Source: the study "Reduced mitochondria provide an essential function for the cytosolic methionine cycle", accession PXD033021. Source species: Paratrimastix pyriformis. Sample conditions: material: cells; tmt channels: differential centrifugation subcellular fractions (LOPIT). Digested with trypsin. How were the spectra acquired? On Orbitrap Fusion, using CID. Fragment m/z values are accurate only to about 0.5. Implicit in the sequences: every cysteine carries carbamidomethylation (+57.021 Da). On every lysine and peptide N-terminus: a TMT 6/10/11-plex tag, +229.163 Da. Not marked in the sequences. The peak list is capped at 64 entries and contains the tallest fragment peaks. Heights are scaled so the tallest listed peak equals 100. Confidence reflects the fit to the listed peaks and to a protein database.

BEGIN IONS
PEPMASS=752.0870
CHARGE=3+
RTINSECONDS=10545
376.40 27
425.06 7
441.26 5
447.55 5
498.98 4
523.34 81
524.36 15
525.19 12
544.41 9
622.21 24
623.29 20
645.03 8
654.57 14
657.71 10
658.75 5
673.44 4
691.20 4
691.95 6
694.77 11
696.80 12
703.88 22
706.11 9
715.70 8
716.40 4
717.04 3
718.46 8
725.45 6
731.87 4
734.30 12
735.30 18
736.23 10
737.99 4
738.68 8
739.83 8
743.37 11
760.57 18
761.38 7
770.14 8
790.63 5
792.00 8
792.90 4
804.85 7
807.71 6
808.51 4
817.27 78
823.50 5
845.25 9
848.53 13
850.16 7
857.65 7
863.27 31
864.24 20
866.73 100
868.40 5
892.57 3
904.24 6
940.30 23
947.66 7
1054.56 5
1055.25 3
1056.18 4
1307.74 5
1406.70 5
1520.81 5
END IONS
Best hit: EIDEFPTN(deam)MVLLVFK
Est. probability: 90%
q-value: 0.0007
From protein: RING-type domain-containing protein (PAPYR_6404, A0ABQ8UFE7)
Observed mass: 2253.239 Da
Peak identities: 376.40 (y1) | 523.34 (y2) | 524.36 (y2 iso1) | 622.21 (y3) | 654.57 (b9^2+) | 694.77 (b10-18^2+) | 696.80 (y10^2+) | 703.88 (b10^2+) | 716.40 (b4) | 718.46 (y4-17) | 735.30 (y4) | 736.23 (y4 iso1) | 760.57 (b11^2+) | 770.14 (y11^2+) | 817.27 (b12^2+) | 845.25 (b5-18) | 848.53 (y5) | 863.27 (b5) | 864.24 (b5 iso1) | 866.73 (b13^2+) | 940.30 (b14^2+) | 947.66 (y6) | 1406.70 (b10) | 1520.81 (y11-18)